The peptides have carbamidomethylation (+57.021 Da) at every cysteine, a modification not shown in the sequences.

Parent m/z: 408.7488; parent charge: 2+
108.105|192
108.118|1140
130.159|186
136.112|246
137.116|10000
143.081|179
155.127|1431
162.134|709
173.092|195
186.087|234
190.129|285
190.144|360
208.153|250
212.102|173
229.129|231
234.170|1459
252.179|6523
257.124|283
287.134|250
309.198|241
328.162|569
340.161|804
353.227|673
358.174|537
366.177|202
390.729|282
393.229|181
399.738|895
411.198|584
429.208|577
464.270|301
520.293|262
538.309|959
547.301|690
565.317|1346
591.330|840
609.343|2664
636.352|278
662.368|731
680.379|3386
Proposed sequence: K(+8.01)AAGGATPK(+8.01) (confident)
Precursor error: -0.7 ppm
Cleavages seen: 7 of 8
Measured neutral mass: 815.483 Da
Residues whose order the peaks leave open: none
Interpreted peaks: {"y1-18": 137.116, "int(AA)": 143.081, "y1": 155.127, "int(AT)": 173.092, "int(AGG)": 186.087, "b2-18": 190.144, "b2": 208.153, "y2-18": 234.170, "y2": 252.179, "int(AAGG)": 257.124, "int(GGAT)": 287.134, "y3": 353.227, "b5": 393.229, "precursor-18^2": 399.738, "b6": 464.270, "y6-18": 520.293, "y6": 538.309, "b7-18": 547.301, "b7": 565.317, "y7-18": 591.330, "y7": 609.343, "b8": 662.368, "y8": 680.379}

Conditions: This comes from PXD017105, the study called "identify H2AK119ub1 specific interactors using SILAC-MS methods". The sample derives from Homo sapiens. Sample conditions: strain: HEK293T; material: nuclear extract pull-down; extract: mononucleosome pull-down, in-gel digest; bait: H2AK119ub1 mononucleosome and unmodified H2A mononucleosome mixed. The sample was digested using trypsin. Peptides were fragmented with HCD and the spectra were recorded on Q Exactive.